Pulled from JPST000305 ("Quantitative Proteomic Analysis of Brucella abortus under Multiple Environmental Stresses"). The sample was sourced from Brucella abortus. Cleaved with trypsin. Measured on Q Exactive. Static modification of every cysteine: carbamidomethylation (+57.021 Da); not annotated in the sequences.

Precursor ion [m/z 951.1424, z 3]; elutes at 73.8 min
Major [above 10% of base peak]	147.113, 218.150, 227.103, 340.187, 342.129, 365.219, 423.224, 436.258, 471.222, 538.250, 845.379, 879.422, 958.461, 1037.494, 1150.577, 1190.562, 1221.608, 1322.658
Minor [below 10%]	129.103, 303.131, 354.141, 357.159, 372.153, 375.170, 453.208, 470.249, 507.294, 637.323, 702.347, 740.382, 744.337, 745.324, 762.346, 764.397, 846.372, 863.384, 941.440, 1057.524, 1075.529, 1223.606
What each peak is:
147.113  y1+
218.150  y2+
365.219  y3+
436.258  y4+
507.294  y5+
764.397  y7+
879.422  y8+
1037.494  y10+
1150.577  y11+
1221.608  y12+
1322.658  y13+
303.131  b3+
762.346  b7+
863.384  b8+
1190.562  b11+
129.103  y1-H2O+
372.153  b4-H2O+
471.222  b5-H2O+
744.337  b7-H2O+
745.324  b7-NH3+
845.379  b8-H2O+
846.372  b8-NH3+
958.461  b9-H2O+
1057.524  b10-H2O+
227.103  internal PE
340.187  internal PEI
342.129  internal DPE
357.159  internal CLT-H2O
375.170  internal CLT
Possible sequences:
1) SNTSVCLTIVDPEITALSADEQAAFAK (99%)
Mods: only the fixed ones; Precursor mass error: +3.4 ppm; Bond coverage: 15 of 26; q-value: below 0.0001; From protein: phosphoserine transaminase (serC, Q57BJ3); Organism: Brucella abortus; Measured neutral mass: 2850.405 Da